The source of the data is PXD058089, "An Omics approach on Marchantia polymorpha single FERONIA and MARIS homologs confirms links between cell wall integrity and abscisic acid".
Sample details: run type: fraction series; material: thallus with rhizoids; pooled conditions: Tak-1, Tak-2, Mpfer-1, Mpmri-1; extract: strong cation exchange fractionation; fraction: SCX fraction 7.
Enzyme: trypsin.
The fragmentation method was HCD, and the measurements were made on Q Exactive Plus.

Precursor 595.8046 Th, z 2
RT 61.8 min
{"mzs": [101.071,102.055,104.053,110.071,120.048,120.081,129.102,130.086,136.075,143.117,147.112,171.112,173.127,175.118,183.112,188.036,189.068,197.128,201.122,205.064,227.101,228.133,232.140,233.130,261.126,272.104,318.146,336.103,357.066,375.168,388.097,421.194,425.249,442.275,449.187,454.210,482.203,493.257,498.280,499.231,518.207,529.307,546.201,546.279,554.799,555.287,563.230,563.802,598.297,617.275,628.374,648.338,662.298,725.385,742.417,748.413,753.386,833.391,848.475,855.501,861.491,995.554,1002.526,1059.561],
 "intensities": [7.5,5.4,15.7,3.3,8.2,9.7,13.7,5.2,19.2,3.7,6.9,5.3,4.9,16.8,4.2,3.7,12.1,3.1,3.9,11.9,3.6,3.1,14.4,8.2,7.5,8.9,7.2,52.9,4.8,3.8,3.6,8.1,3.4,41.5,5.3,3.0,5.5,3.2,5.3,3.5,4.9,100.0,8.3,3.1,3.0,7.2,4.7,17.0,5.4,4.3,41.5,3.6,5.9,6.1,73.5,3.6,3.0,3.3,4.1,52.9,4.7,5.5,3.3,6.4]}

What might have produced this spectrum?
MGM[Oxidation]LNVSPIGR
Match confidence: 0.98
Also possible: n/a

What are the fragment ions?
175.118 = y1, 232.140 = y2, 442.275 = y4, 529.307 = y5, 628.374 = y6, 742.417 = y7, 855.501 = y8, 1002.526 = y9, 1059.561 = y10, 189.068 = b2, 336.103 = b3, 449.187 = b4, 563.230 = b5, 662.298 = b6, 425.249 = y4-NH3, 725.385 = y7-NH3, 493.257 = y9-NH3++, 995.554 = y10-CH4SO, 272.104 = b3-CH4SO, 499.231 = b5-CH4SO, 546.201 = b5-NH3, 598.297 = b6-CH4SO, 421.194 = a4, 563.802 = prec-CH4SO++, 143.117 = int IG-CO, 171.112 = int IG, 205.064 = int GM[Oxidation], 228.133 = int LN, 233.130 = int M[Oxidation]L-CO, 261.126 = int M[Oxidation]L, 318.146 = int GM[Oxidation]L, 375.168 = int M[Oxidation]LN, 104.053 = M immonium